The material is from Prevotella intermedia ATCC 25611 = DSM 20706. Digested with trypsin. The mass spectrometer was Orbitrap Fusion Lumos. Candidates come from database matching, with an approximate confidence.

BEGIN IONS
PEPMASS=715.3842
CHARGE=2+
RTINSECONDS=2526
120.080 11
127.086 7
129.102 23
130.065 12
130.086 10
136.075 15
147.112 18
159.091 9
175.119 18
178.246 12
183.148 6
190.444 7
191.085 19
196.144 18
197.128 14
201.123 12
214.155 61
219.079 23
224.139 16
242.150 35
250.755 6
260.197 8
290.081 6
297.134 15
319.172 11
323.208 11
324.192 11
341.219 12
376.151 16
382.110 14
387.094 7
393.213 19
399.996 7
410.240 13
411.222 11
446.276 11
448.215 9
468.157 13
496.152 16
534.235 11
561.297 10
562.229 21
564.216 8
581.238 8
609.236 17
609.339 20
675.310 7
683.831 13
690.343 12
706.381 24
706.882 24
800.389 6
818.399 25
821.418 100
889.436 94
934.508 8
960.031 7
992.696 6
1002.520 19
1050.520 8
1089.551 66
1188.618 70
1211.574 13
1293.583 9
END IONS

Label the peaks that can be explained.
175.119 -> y1, 201.123 -> internal SI, 214.155 -> a2, 224.139 -> b2-18, 242.150 -> b2, 319.172 -> y3, 323.208 -> b3-18, 324.192 -> b3-17, 341.219 -> b3, 410.240 -> b4-18, 411.222 -> b4-17, 448.215 -> y4, 561.297 -> y5, 690.343 -> y6, 706.381 -> parent-18^2, 706.882 -> parent-18^2 isotope, 800.389 -> y7-18, 818.399 -> y7, 889.436 -> y8, 1002.520 -> y9, 1089.551 -> y10, 1188.618 -> y11

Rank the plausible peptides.
QIVSIAQELESGR
Confidence: 0.99

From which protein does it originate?
YgiQ family radical SAM protein (CTI18_08700, A0A2G8ICZ5), residues 222 to 234 (other genes whose proteins hold it: 13).

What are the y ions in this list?
y1, y3, y4, y5, y6, y7, y8, y9, y10 and y11.

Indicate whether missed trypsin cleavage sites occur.
Zero.